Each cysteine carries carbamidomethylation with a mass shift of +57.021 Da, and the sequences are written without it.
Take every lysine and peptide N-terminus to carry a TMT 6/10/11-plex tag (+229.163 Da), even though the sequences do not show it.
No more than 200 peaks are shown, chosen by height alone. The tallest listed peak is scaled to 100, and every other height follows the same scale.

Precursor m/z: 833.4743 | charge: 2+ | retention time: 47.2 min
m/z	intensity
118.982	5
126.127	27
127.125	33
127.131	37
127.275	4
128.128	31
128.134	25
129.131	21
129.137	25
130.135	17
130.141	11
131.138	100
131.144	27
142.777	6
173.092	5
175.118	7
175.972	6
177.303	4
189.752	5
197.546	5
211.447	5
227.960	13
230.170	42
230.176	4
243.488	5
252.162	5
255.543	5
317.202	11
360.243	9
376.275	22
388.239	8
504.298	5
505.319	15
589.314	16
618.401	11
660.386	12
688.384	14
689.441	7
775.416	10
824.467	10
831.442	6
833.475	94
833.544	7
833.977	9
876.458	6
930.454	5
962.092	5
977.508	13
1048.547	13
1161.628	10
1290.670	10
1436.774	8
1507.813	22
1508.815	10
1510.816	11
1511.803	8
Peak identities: 376.275 = y1 | 505.319 = y2 | 618.401 = y3 | 689.441 = y4 | 317.202 = b1 | 388.239 = b2 | 589.314 = b5 | 688.384 = b6 | 775.416 = b7 | 876.458 = b8 | 977.508 = b9 | 1048.547 = b10 | 1161.628 = b11 | 1290.670 = b12 | 360.243 = a2 | 660.386 = a6 | 824.467 = prec-H2O++ | 833.475 = prec++ | 173.092 = internal TA | 230.170 = cleaved tag | 126.127 = reporter ion | 127.125 = reporter ion | 127.131 = reporter ion | 128.128 = reporter ion | 128.134 = reporter ion | 129.131 = reporter ion | 129.137 = reporter ion | 130.135 = reporter ion | 130.141 = reporter ion | 131.138 = reporter ion | 131.144 = reporter ion | 833.977 = prec++ isotope
Best candidate: SAGSGVSTTAIEK
Match probability: 99%
Modified residues: only the fixed ones
Formula: C65[13C]8H126N16[15N]2O25
Precursor mass error: -0.6 ppm
Intensity explained: 81%
Cleavages seen: 10 of 12
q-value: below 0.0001
Protein match: Short stop, isoform H (shot, A1Z9J3)
Location: 6512-6524
Organism: Drosophila melanogaster
Measured neutral mass: 1664.934 Da
Stretches of unproven order: G3-G5

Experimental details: Sample from Drosophila melanogaster. Sample conditions: material: embryos; time: 18-24 h after egg laying; extract: anti-HA immunoprecipitation; mixed conditions: BRWD3-HA IP and Oregon-R control IP, 3 replicates each. Protease: trypsin. Acquisition details: instrument Orbitrap Fusion, fragmentation HCD.